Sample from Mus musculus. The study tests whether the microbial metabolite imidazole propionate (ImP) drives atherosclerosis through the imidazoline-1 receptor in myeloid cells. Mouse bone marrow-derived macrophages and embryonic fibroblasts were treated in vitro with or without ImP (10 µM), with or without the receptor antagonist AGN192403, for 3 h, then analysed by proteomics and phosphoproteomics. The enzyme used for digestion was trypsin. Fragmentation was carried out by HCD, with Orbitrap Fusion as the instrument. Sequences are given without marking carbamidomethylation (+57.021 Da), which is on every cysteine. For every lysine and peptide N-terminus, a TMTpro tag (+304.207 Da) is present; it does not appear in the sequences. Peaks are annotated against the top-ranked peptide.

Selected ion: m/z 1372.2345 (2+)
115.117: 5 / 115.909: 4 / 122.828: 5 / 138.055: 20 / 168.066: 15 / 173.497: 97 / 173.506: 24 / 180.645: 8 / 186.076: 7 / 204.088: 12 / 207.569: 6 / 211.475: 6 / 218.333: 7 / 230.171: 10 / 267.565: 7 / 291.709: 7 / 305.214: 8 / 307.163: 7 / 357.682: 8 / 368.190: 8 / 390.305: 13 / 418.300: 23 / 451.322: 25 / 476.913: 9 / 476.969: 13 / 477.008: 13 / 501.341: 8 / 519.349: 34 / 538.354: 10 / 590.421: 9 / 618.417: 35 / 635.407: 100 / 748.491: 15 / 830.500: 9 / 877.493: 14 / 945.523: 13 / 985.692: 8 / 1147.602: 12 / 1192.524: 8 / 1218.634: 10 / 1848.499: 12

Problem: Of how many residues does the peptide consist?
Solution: The peptide is 19 residues long.

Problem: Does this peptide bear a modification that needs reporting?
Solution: No.

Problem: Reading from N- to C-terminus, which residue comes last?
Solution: That is lysine (K).

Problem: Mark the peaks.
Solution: y3+ (635.41), b3+ (618.42), b2+ (519.35), y1+ (451.32), b1+ (418.30), y4+ (748.49), a1+ (390.31), b6+ (945.52), b8+ (1147.60), y2+ (538.35), b9+ (1218.63), a3+ (590.42), b5+ (830.50), b2-H2O+ (501.34), cleaved tag (305.21)

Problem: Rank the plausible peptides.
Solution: LTVPDDMAANCIYLNIPSK, almost certain

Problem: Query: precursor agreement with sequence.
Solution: The m/z should be 1372.2364 in theory, so the error is -1.4 ppm.

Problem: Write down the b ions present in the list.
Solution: b1, b2, b3, b5, b6, b8 and b9.

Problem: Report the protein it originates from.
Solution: N(G),N(G)-dimethylarginine dimethylaminohydrolase 1 (Ddah1, Q9CWS0), residues 212 to 230.

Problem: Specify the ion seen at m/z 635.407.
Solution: The ion observed at m/z 635.407 is y3+. It represents the last 3 residues (PSK), charge 1+.